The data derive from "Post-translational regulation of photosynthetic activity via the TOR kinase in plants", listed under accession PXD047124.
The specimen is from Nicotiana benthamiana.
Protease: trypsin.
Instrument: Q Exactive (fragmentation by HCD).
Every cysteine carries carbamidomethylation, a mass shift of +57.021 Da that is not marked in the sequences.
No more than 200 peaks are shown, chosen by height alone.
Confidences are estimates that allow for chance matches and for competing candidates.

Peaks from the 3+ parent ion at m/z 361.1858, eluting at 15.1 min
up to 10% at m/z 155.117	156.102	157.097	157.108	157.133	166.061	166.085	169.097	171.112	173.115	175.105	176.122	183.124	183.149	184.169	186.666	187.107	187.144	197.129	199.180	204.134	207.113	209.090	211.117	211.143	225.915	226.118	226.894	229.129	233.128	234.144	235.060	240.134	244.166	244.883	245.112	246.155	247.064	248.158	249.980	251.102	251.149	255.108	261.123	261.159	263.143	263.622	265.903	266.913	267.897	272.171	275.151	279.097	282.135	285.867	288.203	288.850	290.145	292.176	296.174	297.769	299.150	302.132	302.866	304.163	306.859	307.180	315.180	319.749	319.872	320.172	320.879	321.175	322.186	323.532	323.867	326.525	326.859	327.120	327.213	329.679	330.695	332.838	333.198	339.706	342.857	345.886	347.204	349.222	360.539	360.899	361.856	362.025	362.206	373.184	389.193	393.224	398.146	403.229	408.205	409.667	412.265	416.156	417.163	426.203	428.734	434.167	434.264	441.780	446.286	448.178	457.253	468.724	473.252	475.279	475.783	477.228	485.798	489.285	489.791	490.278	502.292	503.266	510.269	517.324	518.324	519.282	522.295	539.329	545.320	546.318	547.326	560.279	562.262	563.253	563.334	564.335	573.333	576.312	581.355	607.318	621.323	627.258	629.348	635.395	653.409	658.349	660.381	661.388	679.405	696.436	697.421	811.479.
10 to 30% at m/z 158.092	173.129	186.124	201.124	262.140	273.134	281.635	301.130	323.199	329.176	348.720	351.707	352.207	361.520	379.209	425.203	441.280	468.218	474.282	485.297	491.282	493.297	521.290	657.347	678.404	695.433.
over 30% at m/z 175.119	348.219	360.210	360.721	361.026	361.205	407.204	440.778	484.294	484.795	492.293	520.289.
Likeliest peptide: RYSIHYDK
Certainty: 0.99
Precursor mass error: +0.3 ppm; Intensity explained: 22%; Residues the ladder does not order: R1-Y2
Interpreted peaks: y2 262.140 | y3 425.203 | y4 562.262 | y4²⁺ 281.635 | b2 320.172 | b3 407.204 | b4 520.289 | b5 657.347 | b5²⁺ 329.176 | b7²⁺ 468.218 | y2-NH3 245.112 | y6-NH3²⁺ 373.184 | b3-H2O 389.193 | b4-NH3 503.266 | a2 292.176 | a3 379.209 | a4 492.293 | a5 629.348 | internal HYD 416.156 | y2 13C 263.143 | y4²⁺ 13C 282.135 | b2 13C 321.175 | b5²⁺ 13C 329.679 | b3 13C 408.205 | internal HYD 13C 417.163 | y3 13C 426.203 | b7²⁺ 13C 468.724 | a4 13C 493.297 | b4 13C 521.290 | b4 13C2 522.295 | b5 13C 658.349